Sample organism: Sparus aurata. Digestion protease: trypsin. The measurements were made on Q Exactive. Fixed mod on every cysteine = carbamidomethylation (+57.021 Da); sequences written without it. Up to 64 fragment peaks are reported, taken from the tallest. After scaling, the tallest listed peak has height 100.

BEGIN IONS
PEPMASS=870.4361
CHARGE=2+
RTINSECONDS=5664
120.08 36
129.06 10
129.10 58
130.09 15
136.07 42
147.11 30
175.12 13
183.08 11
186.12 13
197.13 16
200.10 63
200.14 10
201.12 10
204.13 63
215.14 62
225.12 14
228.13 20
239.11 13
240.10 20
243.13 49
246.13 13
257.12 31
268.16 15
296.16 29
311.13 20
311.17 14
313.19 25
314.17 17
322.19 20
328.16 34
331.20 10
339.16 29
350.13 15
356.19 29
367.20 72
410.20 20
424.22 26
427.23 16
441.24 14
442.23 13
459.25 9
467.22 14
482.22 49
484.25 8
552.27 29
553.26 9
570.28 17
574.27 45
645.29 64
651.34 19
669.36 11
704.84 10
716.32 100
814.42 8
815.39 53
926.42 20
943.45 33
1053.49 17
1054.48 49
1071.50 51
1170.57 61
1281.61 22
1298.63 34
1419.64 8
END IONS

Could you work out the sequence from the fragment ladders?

The precursor is at m/z 870.4361, its charge is 2+, and its neutral mass is 1738.858 Da.

y series, reading in from the C-terminus, initial value water plus a proton (19.018):
y1 147.11: +128.09 = K
y2 204.13: +57.02 = G
y3 367.20: +163.07 = Y
y4 482.22: +115.02 = D
y5 645.29: +163.07 = Y
y6 716.32: +71.03 = A
y7 815.39: +99.07 = V
y8 943.45: +128.06 = Q
y9 1071.50: +128.05 = Q
y10 1170.57: +99.07 = V
y11 1298.63: +128.06 = Q
Mass difference, last y ion to MH+: 441.23 = a stretch that the mass alone does not identify

Stepping through the b ions from the N-terminus, beginning from a proton (1.007):
b2 243.13: +242.12 = a gap that may be E + L/I, or K + N (this step gives no order)
b3 314.17: +71.04 = A
b4 442.23: +128.06 = Q
b5 570.28: +128.05 = Q
b6 669.36: +99.08 = V

Result: [242.12]AQQVQQVAYDYGK, incomplete where a mass is shown.

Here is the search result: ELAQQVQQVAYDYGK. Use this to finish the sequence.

242.12: EL, 242.127 by calculation
Its calculated mass is 1738.853 Da, and the precursor gives 1738.858.

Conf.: 0.99
Peak annotations: [(129.10, "y1-H2O"), (130.09, "y1-NH3"), (136.07, "immonium Y"), (147.11, "y1"), (186.12, "y2-H2O"), (200.10, "int. AQ"), (200.14, "int. QV-CO"), (204.13, "y2"), (215.14, "a2"), (225.12, "b2-H2O"), (228.13, "int. QV"), (243.13, "b2"), (257.12, "int. QQ"), (296.16, "b3-H2O"), (313.19, "int. LAQ"), (314.17, "b3"), (328.16, "int. AQQ"), (350.13, "int. AYD"), (356.19, "int. QQV"), (367.20, "y3"), (424.22, "b4-H2O"), (427.23, "int. AQQV"), (441.24, "int. LAQQ"), (442.23, "b4"), (482.22, "y4"), (484.25, "int. QQVQ"), (552.27, "b5-H2O"), (553.26, "b5-NH3"), (570.28, "b5"), (645.29, "y5"), (651.34, "b6-H2O"), (669.36, "b6"), (704.84, "y12-H2O++"), (716.32, "y6"), (815.39, "y7"), (926.42, "y8-NH3"), (943.45, "y8"), (1053.49, "y9-H2O"), (1054.48, "y9-NH3"), (1071.50, "y9"), (1170.57, "y10"), (1281.61, "y11-NH3"), (1298.63, "y11")]